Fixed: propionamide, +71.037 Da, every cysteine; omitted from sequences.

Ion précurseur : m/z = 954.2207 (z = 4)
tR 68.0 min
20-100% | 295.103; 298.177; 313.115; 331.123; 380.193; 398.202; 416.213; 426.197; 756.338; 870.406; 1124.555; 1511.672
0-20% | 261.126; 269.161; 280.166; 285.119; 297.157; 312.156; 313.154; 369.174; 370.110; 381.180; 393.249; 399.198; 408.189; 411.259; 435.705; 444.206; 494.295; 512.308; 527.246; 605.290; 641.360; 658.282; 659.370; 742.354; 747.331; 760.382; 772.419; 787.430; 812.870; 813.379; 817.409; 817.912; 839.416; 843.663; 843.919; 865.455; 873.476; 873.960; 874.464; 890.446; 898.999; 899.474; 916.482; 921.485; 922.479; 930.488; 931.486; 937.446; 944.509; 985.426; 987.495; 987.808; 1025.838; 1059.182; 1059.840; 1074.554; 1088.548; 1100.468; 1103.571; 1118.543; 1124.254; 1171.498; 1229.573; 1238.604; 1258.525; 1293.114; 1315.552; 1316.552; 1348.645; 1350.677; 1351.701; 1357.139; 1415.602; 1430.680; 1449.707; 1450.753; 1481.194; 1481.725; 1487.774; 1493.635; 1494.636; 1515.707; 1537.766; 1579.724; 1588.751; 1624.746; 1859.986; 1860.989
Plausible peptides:
#1 EGGSIPVTLTFQEATGKNVM[Oxidation]LLPVGSADDGAHSQNEK - 90%
Mods: oxidation on M20 | Share of listed intensity explained: 48% | Cleavages seen: 13 of 36 | From protein: Cytosolic non-specific dipeptidase (CNDP2, Q3ZC84) | Protein's organism: Bos taurus | Residues whose order the peaks leave open: E1-S4, P6-L21, P23-V24, S33-K37
Fragment ions: int SIP-H2O = 280.166, int SIP = 298.177, b4-H2O = 313.115, b4 = 331.123, int IPVT = 411.259, a5 = 416.213, b5-H2O = 426.197, y8++ = 435.705, b5 = 444.206, int PVTLT = 512.308, int PVGSAD = 527.246, y5 = 605.290, y13++ = 658.282, y6 = 742.354, y15-H2O++ = 747.331, y15++ = 756.338, y16++ = 812.870, y7 = 813.379, y8 = 870.406, y9 = 985.426, y10 = 1100.468, y11 = 1171.498, y12 = 1258.525, y13 = 1315.552, y13 13C = 1316.552, y15-H2O = 1493.635, y15-NH3 = 1494.636, y15 = 1511.672, y16 = 1624.746

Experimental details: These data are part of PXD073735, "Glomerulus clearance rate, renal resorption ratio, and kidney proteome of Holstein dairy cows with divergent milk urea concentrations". Source species: Bos taurus. The sample: strain: German Holstein; material: kidney cortex and medulla; medium: total mixed ration, 15% crude protein. The sample was digested using trypsin. MS instrument: Q Exactive HF.